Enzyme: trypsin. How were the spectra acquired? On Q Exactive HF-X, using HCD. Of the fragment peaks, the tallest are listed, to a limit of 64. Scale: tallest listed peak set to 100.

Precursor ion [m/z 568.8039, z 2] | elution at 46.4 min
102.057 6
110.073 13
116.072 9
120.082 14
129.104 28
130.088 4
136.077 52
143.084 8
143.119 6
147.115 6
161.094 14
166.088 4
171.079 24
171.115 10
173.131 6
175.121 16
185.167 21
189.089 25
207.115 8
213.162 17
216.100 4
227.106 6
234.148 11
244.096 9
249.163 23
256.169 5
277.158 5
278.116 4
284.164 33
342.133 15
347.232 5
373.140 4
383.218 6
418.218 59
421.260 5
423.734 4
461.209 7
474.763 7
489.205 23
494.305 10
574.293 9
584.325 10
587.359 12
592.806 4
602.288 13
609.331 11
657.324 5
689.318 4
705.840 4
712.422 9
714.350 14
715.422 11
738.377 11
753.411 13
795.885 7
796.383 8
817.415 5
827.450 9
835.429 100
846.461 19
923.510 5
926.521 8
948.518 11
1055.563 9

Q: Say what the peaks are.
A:
mz,ion
147.115,y1
234.148,y2
347.232,y3
494.305,y4
609.331,y5
738.377,y6
835.429,y7
418.218,y7++
948.518,y8
474.763,y8++
189.089,b2
129.104,y1-H2O
130.088,y1-NH3
817.415,y7-H2O
171.079,b2-H2O
284.164,b3-H2O
161.094,a2
227.106,internal-PE
342.133,internal-PED
489.205,internal-PEDF
602.288,internal-PEDFI
102.057,imm E
120.082,imm F

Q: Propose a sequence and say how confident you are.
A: STLPEDFISK - 99%

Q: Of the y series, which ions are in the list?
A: y1, y2, y3, y4, y5, y6, y7 and y8.

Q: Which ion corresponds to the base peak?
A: Peak at m/z 835.429, assigned y7: the last 7 residues (PEDFISK), charge 1+.